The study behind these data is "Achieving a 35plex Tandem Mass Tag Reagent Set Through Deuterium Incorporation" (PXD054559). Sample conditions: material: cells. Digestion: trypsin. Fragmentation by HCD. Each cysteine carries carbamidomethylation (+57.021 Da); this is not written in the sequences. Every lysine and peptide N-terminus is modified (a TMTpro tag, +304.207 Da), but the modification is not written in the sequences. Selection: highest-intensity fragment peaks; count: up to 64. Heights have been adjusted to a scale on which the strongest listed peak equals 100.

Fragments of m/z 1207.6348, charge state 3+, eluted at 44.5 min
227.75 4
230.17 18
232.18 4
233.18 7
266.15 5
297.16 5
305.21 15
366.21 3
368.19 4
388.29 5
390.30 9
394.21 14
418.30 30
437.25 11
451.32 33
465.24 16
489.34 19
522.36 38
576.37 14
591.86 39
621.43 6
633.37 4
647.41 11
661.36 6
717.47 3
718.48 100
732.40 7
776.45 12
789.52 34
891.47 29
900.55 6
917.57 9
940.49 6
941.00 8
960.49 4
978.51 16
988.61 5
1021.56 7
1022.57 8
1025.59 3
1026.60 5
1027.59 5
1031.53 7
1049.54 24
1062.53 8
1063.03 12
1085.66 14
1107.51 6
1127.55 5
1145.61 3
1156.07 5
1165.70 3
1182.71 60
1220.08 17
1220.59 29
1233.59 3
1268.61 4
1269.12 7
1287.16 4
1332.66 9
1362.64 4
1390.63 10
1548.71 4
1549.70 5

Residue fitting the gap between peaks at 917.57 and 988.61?
A residue mass of 71.04, that of alanine (A), matches the observed gap of 71.04.

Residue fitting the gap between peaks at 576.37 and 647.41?
It works out to 71.04, which fits alanine (A) (residue mass 71.04).

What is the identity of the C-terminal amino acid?
That is lysine (K).

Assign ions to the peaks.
{"718.48": "y4", "1182.71": "y9", "591.86": "y9^2", "522.36": "y2", "789.52": "y5", "451.32": "y1", "418.30": "b1", "891.47": "b6", "1220.59": "b18^2 13C", "1049.54": "b8", "489.34": "b2", "1220.08": "b18^2", "978.51": "b7", "465.24": "internal PPAQA", "305.21": "cleaved tag", "1085.66": "y8", "394.21": "internal PPAQ", "576.37": "b3", "1063.03": "b15^2 13C", "776.45": "b5", "647.41": "b4", "917.57": "y6", "1332.66": "b11", "390.30": "a1", "941.00": "b13^2 13C", "1062.53": "b15^2", "1031.53": "b8-H2O", "1269.12": "b19^2 13C", "621.43": "y3", "900.55": "y6-NH3", "940.49": "b13^2", "988.61": "y7", "266.15": "internal PPA", "297.16": "internal PAQ", "960.49": "b7-H2O", "1268.61": "b19^2", "368.19": "internal PAQA", "1165.70": "y9-NH3"}

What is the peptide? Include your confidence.
LASAEDSAPADKDEDEGEPPAQAPVAK
Match confidence: very high, 99%

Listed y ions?
y1, y2, y3, y4, y5, y6, y7, y8 and y9.

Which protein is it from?
Isoform 2 of Coiled-coil and C2 domain-containing protein 1B (CC2D1B, Q5T0F9-2), residues 472 to 498.